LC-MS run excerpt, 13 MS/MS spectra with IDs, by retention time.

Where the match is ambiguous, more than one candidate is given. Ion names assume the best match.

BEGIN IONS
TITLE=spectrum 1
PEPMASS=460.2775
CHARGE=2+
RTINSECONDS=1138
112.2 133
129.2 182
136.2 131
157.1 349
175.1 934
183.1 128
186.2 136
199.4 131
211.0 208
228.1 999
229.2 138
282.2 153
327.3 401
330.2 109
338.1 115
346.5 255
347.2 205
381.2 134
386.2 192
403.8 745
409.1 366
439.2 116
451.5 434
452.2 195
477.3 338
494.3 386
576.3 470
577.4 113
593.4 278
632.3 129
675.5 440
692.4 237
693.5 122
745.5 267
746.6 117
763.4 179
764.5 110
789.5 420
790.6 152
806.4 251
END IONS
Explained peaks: 175.1: y1 +R | 494.3: y3 +YR | 593.4: y4 +V | 692.4: y5 +V | 806.4: y6 +N | 403.8: y6 2+ | 228.1: b2 +IN | 327.3: b3 +V | 745.5: b6 +VYR | 157.1: y1-H2O | 477.3: y3-NH3 | 211.0: b2-NH3 | 451.5: p-H2O 2+ | 136.2: Imm-Y | 693.5: y5 isotope | 746.6: b6 isotope
Putative peptide: INVVYRR
P(correct): 0.98
Elemental formula: C41H70N14O10; Cleavages seen: 5 of 6; Organism: Methylorubrum extorquens

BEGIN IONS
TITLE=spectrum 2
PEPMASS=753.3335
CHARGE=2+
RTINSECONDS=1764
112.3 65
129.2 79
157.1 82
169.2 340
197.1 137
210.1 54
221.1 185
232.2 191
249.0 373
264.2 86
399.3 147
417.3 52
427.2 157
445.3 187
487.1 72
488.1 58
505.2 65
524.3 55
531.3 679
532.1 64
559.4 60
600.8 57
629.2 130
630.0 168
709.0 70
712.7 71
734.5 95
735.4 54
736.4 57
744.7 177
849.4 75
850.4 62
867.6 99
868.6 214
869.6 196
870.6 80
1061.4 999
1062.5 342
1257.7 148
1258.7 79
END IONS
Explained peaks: 232.2: y2 +GR | 505.2: y5 +ASD | 734.5: y7 +TQ | 849.4: y8 +D | 1061.4: y10 +PD | 531.3: y10 2+ | 1257.7: y12 +PV | 249.0: b2 +M[+15.9949]T | 445.3: b4 +PV | 157.1: y1-H2O | 487.1: y5-H2O | 427.2: b4-H2O | 524.3: b5-H2O | 221.1: a2 | 629.2: y12 2+ or a6 | 744.7: p-H2O 2+ | 735.4: y7 isotope | 1062.5: y10 isotope | 1258.7: y12 isotope
Putative peptide: M[+15.9949]TPVPDDTQASDGR
P(correct): 0.90
Elemental formula: C59H96N18O26S; Cleavages seen: 6 of 13

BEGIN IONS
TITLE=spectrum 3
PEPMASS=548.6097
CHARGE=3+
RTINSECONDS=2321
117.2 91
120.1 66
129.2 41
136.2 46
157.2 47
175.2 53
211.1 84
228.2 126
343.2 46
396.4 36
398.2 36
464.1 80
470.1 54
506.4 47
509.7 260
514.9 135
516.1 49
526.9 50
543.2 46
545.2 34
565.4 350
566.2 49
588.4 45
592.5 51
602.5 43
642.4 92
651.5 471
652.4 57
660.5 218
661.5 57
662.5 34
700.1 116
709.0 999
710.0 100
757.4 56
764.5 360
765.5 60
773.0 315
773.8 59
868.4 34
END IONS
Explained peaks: 175.2: y1 +R | 464.1: y4 +AFA | 660.5: y6 +PV | 514.9: y9 2+ +PRD | 565.4: y10 2+ +T | 651.5: y12 2+ +GD | 709.0: y13 2+ +D | 773.0: y14 2+ +Q | 228.2: b2 +VQ | 343.2: b3 +D | 157.2: y1-H2O | 509.7: y14-H2O 3+ | 211.1: b2-NH3 | 642.4: y6-H2O or y12-H2O 2+ | 700.1: b13 2+ or y13-H2O 2+ | 120.1: Imm-F | 661.5: y6 isotope
Putative peptide: VQDGDTPRDPVAFAR
P(correct): 0.99
Elemental formula: C70H110N22O24; Cleavages seen: 8 of 14; Organism: Methylorubrum extorquens

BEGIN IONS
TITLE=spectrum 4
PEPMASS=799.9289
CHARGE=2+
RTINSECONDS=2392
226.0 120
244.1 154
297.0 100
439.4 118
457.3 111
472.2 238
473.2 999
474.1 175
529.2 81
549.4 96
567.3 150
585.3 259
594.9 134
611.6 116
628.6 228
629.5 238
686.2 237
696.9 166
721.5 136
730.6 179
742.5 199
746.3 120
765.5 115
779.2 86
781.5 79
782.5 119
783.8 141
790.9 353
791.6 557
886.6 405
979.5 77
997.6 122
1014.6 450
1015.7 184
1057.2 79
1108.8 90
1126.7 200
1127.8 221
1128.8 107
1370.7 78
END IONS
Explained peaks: 473.2: y5 | 629.5: y7 +GV | 742.5: y8 +L | 886.6: y10 +SG | 1014.6: y11 +Q | 1127.8: y12 +L | 628.6: y13 2+ +K | 1370.7: y14 +D | 686.2: y14 2+ | 472.2: b4 | 585.3: b5 +L | 1126.7: b11 | 244.1: y2-H2O | 781.5: y9-H2O | 997.6: y11-NH3 | 567.3: b5-H2O | 1108.8: b11-H2O | 782.5: b7-H2O or y9-NH3 | 790.9: p-H2O 2+ | 474.1: y5 isotope | 1015.7: y11 isotope | 1128.8: y12 isotope
Putative peptide: EVDKLQSGLGVPGGSR
P(correct): 0.99
Elemental formula: C67H115N21O24; Cleavages seen: 8 of 15

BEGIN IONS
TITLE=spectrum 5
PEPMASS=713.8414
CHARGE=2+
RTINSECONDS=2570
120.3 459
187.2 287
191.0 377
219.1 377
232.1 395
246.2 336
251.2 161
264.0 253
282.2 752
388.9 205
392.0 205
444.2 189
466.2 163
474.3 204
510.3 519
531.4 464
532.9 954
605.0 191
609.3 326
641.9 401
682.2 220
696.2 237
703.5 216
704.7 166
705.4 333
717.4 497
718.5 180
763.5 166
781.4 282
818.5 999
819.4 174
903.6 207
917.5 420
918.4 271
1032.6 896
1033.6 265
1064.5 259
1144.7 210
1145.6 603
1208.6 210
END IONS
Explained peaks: 232.1: y2 +GR | 444.2: y4 +PD | 531.4: y5 +S | 717.4: y6 +W | 818.5: y7 +T | 917.5: y8 +V | 1032.6: y9 +D | 1145.6: y10 +L | 641.9: y11 2+ +H | 282.2: b3 +GSH | 510.3: b5 +LD | 609.3: b6 +V | 718.5: y6 isotope | 819.4: y7 isotope | 918.4: y8 isotope | 1033.6: y9 isotope
Putative peptide: GSHLDVTWSPDGR
P(correct): 0.99
Elemental formula: C61H91N19O21; Cleavages seen: 9 of 12

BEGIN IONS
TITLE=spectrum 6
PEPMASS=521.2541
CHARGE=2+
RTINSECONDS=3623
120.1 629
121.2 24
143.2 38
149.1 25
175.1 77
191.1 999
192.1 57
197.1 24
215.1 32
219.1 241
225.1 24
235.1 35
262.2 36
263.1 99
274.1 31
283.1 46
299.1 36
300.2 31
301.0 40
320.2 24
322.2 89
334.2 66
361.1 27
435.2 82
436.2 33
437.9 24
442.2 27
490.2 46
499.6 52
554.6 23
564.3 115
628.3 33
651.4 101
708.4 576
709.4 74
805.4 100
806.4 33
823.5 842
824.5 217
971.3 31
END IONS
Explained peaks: 175.1: y1 +R | 322.2: y2 +F | 435.2: y3 +L | 564.3: y4 +E | 651.4: y5 +S | 708.4: y6 +G | 823.5: y7 +D | 219.1: b2 +AF | 334.2: b3 +D | 805.4: y7-H2O | 191.1: a2 | 120.1: Imm-F | 436.2: y3 isotope | 709.4: y6 isotope | 824.5: y7 isotope
Putative peptide: AFDGSELFR
P(correct): 0.99
Elemental formula: C47H68N12O15; Cleavages seen: 7 of 8

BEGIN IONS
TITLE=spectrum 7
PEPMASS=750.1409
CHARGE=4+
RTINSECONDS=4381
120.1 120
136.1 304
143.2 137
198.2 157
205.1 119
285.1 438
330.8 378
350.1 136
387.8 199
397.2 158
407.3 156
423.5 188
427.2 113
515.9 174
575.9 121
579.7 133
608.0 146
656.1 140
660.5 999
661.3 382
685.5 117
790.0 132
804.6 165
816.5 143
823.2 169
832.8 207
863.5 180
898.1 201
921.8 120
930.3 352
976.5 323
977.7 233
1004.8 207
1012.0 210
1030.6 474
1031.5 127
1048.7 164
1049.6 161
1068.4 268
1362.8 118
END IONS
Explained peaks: 660.5: y6 | 330.8: y6 2+ | 1048.7: y10 | 930.3: y19 2+ | 1068.4: y21 2+ +IY | 407.3: b4 | 397.2: b8 2+ | 863.5: b9 +A | 976.5: b10 +I | 1362.8: b28 2+ | 1030.6: y10-H2O | 120.1: Imm-F | 136.1: Imm-Y | 661.3: y6 isotope | 977.7: b10 isotope | 1031.5: y10-H2O isotope
Putative peptide: GHLVGINTAIYSQSGGSHGIGFAIPASMVR
P(correct): 0.90
Elemental formula: C132H209N39O39S; Cleavages seen: 8 of 29

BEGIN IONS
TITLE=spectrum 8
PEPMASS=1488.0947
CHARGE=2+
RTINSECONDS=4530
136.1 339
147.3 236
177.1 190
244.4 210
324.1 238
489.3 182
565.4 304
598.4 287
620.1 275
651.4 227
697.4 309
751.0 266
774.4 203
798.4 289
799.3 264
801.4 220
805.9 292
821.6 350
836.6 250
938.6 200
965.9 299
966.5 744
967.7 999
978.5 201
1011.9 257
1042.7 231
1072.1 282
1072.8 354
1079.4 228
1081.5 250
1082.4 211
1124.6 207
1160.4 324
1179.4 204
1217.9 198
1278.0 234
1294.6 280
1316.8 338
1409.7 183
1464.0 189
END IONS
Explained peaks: 147.3: y1 +K | 697.4: y5 | 798.4: y6 +T | 966.5: y8 +PA | 1081.5: y9 +D | 324.1: b2 +YC[+57.0215] | 1082.4: y9 isotope
Putative peptide: YC[+57.0215]TGDYLSYC[+57.0215]GNLDPDDPATDQC[+57.0215]FK
P(correct): 0.90
Elemental formula: C126H179N31O47S3; Cleavages seen: 6 of 24

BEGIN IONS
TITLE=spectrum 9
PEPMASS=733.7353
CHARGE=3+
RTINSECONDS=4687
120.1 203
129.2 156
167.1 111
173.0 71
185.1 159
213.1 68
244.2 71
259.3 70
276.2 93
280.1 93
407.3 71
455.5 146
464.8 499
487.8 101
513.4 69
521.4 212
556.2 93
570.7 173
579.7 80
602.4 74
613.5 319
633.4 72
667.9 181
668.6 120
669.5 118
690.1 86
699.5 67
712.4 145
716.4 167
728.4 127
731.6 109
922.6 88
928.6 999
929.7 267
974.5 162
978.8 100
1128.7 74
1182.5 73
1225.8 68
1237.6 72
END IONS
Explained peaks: 716.4: y6 | 928.6: y8 +PD | 464.8: y8 2+ | 521.4: y9 2+ +I | 1128.7: y10 +S | 1225.8: y11 +P | 613.5: y11 2+ | 276.2: b2 +FQ | 731.6: b6 | 974.5: b8 +NE | 487.8: b8 2+ | 579.7: b10 2+ +PS | 129.2: y1-H2O | 699.5: y6-NH3 | 570.7: b10-H2O 2+ | 120.1: Imm-F | 929.7: y8 isotope
Putative peptide: FQKIDVNEPSIPDTIEILK
P(correct): 0.90
Elemental formula: C100H163N23O32; Cleavages seen: 7 of 18; Organism: Methylorubrum extorquens

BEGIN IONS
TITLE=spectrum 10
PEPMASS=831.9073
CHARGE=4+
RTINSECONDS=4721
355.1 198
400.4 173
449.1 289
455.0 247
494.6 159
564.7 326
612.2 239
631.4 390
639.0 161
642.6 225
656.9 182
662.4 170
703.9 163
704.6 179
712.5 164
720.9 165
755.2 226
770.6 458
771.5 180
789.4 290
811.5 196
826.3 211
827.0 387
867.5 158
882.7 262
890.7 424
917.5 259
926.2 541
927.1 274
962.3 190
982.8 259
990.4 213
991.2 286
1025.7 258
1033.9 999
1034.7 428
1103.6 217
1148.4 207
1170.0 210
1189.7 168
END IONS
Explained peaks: 704.6: y6 | 1189.7: y11 | 712.5: y13 2+ +YA | 826.3: y15 2+ +ID | 890.7: y16 2+ +Q | 926.2: y17 2+ +A | 990.4: y18 2+ +Q | 1033.9: y19 2+ +S | 917.5: b8
Putative peptide: QQQSSDWGAGTLSQAQIDYAASDVLHLHAAR
P(correct): 0.90
Elemental formula: C142H218N44O49; Cleavages seen: 9 of 30

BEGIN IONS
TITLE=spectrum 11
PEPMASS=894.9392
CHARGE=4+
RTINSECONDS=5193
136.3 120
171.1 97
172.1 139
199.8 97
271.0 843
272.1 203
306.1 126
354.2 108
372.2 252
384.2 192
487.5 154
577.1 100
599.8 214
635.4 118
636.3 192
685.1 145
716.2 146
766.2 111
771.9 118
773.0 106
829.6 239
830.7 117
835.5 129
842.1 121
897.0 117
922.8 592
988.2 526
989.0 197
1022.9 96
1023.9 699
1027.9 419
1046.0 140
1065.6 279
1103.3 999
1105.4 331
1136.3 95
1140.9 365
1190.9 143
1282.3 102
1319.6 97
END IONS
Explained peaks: 372.2: y4 | 487.5: y9 2+ | 829.6: y15 2+ | 922.8: y16 2+ +W | 988.2: y17 2+ +M | 1023.9: y18 2+ +A | 1105.4: y19 2+ +Y | 1140.9: y20 2+ +A | 1027.9: y28 3+ | 1103.3: y30 3+ +LI | 172.1: b2 +NG | 271.0: b3 +V | 384.2: b4 +L | 599.8: b12 2+ | 685.1: b14 2+ +VA | 354.2: y4-H2O
Putative peptide: NGVLISNDKGEAVAYAMWNLEDRGPMMIEPGAK
P(correct): 0.90
Elemental formula: C155H246N42O49S3; Cleavages seen: 13 of 32; Organism: Methylorubrum extorquens

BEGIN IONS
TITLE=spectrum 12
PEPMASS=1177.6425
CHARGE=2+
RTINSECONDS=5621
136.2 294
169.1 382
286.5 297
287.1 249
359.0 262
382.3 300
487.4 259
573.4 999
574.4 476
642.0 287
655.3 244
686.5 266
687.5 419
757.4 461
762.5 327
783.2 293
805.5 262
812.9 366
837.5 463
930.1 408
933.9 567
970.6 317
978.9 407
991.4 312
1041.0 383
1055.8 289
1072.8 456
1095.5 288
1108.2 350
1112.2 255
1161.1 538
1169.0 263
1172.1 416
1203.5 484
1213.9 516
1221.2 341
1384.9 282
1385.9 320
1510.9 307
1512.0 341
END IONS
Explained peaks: 573.4: y5 | 686.5: y6 +L | 757.4: y7 +A | 970.6: y9 +NV | 1510.9: y14 | 812.9: y15 2+ +L | 287.1: b3 +GQT | 487.4: b5 +IS | 1384.9: b13 | 169.1: b2-NH3 | 382.3: b4-H2O | 1169.0: p-H2O 2+ | 574.4: y5 isotope | 1512.0: y14 isotope
Putative peptide: GQTISEDLGIKLENVALPMLGR
P(correct): 0.90
Elemental formula: C102H176N28O33S; Cleavages seen: 8 of 21

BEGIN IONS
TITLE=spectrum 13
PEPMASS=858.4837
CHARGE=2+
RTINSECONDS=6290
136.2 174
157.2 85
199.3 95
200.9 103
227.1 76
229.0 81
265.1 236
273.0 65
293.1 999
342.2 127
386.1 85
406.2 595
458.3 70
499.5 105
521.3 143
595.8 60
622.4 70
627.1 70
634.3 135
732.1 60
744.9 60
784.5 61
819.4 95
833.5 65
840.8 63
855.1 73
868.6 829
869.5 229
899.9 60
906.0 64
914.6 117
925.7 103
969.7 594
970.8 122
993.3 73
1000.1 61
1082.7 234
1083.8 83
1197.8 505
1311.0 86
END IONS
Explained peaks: 386.1: y7 2+ | 868.6: y8 +P | 969.7: y9 +T | 1082.7: y10 +I | 1197.8: y11 +D | 1311.0: y12 +I | 293.1: b2 +YE | 406.2: b3 +I | 634.3: b5 +ID | 157.2: y1-H2O | 342.2: y3-NH3 | 265.1: a2 | 869.5: y8 isotope | 970.8: y9 isotope | 1083.8: y10 isotope
Putative peptide: YEIIDITPALVEALR
P(correct): 0.99
Elemental formula: C79H130N18O24; Cleavages seen: 7 of 14

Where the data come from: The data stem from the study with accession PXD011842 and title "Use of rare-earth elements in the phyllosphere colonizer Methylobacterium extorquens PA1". Sample source (organism): Methylorubrum extorquens PA1. Conditions of this sample: strain: PA1; material: bacterial cells. enzyme=trypsin. Instrument and fragmentation method: Orbitrap Fusion, HCD. Fragment m/z values are accurate only to about 0.5.